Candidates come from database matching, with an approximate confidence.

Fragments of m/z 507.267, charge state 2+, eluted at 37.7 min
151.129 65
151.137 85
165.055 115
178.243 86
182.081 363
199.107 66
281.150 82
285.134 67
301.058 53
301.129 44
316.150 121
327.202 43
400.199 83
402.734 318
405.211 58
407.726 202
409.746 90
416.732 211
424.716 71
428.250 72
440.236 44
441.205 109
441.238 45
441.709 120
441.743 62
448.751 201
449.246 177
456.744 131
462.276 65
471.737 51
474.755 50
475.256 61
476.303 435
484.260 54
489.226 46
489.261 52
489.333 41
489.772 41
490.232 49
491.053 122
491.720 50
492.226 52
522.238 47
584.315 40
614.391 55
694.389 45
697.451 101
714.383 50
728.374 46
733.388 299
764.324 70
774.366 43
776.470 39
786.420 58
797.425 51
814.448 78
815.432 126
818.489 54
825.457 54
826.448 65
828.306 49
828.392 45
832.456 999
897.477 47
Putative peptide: TPTKSFAVY
Match probability: 99%
Close rivals: none in contention
Mods: none | Theoretical neutral mass: 1012.5229 Da | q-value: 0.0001 | Protein match: Pleckstrin homology domain-containing family F member 2 (PLEKHF2, Q9H8W4) | Protein positions: 104-112 | Protein's organism: Homo sapiens | Observed mass: 1012.519 Da
Peak identities:
182.081,y1
199.107,b2
281.150,y2
327.202,int(PTK)
405.211,int(SFAV)
407.726,b8-H2O^2
416.732,b8^2
428.250,b4
456.744,y8^2
714.383,y6
733.388,b7
797.425,y7-H2O
814.448,b8-H2O
815.432,y7
832.456,b8

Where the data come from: The biological material was derived from Homo sapiens. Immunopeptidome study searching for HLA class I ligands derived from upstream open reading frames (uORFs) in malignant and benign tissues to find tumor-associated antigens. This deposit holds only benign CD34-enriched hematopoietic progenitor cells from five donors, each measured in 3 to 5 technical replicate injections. Experimental condition: material: CD34-enriched hematopoietic progenitor cells from mobilized blood; clinical group: benign (no hematological malignancy); extract: HLA class I peptides (W6/32 immunoaffinity); method: nano-LC-MS/MS, Orbitrap Fusion Lumos, CID, positive. Data were acquired on peptides that had not been treated with a protease. Acquired with CID fragmentation.